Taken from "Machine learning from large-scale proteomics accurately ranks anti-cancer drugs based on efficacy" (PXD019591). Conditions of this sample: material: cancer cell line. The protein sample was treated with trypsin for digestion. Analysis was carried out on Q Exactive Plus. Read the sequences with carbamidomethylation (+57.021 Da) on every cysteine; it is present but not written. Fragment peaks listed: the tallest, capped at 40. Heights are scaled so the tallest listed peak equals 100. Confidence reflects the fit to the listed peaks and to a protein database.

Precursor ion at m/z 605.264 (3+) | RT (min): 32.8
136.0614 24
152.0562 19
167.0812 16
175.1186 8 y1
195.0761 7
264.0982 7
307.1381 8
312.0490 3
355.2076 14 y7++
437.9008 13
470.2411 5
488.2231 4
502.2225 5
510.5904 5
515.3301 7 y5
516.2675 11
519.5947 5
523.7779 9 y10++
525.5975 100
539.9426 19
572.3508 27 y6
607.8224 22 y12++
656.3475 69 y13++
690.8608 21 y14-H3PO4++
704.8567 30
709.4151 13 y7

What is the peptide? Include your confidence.
AS[+79.9663]PS[+79.9663]PPAHAEHGGVLAR - 99%

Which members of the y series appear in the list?
y1, y5, y6, y7, y10, y12 and y13.